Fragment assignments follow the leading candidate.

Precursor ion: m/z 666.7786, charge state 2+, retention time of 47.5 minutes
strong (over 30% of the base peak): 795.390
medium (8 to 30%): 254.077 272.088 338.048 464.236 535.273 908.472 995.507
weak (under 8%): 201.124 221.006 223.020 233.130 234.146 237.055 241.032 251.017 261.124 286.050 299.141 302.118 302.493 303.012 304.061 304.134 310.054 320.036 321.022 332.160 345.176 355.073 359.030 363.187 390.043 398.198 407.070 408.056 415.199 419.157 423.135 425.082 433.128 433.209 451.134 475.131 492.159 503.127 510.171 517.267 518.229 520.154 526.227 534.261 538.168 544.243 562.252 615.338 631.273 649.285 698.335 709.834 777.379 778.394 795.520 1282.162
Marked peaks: {"int. SL": 201.124, "int. PY-CO": 233.130, "y2": 234.146, "int. PY": 261.124, "a2": 310.054, "b2-H2O": 320.036, "int. PYA": 332.160, "b2": 338.048, "y3-H2O": 345.176, "y3": 363.187, "y7++": 398.198, "b3-H2O": 407.070, "int. C[Cysteinyl]SL": 423.135, "b3": 425.082, "int. PYAT": 433.209, "y4": 464.236, "a4": 510.171, "y5-H2O": 517.267, "b4-H2O": 520.154, "y5": 535.273, "b4": 538.168, "int. PYATE": 562.252, "int. PYATES": 649.285, "y6": 698.335, "y7-H2O": 777.379, "y7": 795.390, "y8": 908.472, "y9": 995.507}
First choice: DC[Cysteinyl]SLPYATESK
Assignment confidence: 90%
Could also be: none
PTMs: cysteinylation on C2
Formula: C54H85N13O22S2
Calculated mass: 1331.5374 Da
Explained intensity: 70%
Bond coverage: 8 of 10
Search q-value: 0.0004
From protein: Fibulin-1 (FBLN1, P23142)
Location: 49-59
Species: Homo sapiens
Residues whose order the peaks leave open: D1-C2, S10-K11

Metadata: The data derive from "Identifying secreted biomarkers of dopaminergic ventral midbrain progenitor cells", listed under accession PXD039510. The sample was sourced from Homo sapiens. Recorded for this sample: method: label-free LC-MS/MS, Q Exactive HF-X. Proteins were proteolysed with trypsin. Fragmentation type: HCD.